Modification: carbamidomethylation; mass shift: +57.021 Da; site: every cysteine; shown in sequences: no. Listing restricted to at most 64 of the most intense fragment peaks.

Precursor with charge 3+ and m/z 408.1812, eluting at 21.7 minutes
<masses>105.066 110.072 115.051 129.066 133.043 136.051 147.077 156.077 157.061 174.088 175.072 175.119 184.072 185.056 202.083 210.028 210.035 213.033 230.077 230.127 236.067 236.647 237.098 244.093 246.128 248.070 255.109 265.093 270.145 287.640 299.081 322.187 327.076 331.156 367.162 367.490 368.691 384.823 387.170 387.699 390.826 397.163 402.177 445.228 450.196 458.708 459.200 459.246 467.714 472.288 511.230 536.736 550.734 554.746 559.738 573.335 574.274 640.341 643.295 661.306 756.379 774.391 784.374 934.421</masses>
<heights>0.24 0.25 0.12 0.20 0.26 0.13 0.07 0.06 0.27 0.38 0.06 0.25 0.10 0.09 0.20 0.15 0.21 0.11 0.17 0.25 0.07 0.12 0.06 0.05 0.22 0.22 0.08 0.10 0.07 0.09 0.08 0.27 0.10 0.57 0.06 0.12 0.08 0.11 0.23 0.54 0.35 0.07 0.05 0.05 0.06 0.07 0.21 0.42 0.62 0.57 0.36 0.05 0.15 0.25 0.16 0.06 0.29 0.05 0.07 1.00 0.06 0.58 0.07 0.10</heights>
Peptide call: NSSCLSDHFR [confident]
Modifications: only the fixed ones
Error: +1.7 ppm
Bonds covered: 9 of 9
Source protein: Zinc finger protein 266 (ZNF266, Q14584)
Order not fixed by the main ion series: none
Assignments: H immonium at 110.072; C(cam) immonium at 133.043; int. SS-CO at 147.077; int. SS-H2O at 157.061; a2 at 174.088; int. SS at 175.072; y1 at 175.119; b2-H2O at 184.072; b2-NH3 at 185.056; b2 at 202.083; y3²⁺ at 230.127; int. SC at 248.070; y4²⁺ at 287.640; y2 at 322.187; y5²⁺ at 331.156; y6²⁺ at 387.699; parent-H2O³⁺ at 402.177; y7-H2O²⁺ at 458.708; y7-NH3²⁺ at 459.200; y3 at 459.246; y7²⁺ at 467.714; y8²⁺ at 511.230; y9²⁺ at 554.746; y4 at 574.274; y5-H2O at 643.295; y5 at 661.306; y6-H2O at 756.379; y6 at 774.391; y7 at 934.421

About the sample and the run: Sample species: Homo sapiens. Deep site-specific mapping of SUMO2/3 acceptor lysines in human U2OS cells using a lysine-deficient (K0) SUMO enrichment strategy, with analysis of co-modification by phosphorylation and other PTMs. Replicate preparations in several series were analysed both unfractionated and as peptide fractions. Recorded for this sample: strain: U2OS; material: cells; method: Q Exactive HF; fraction: F3. Digestion enzyme: trypsin. Precursor fragmentation: HCD.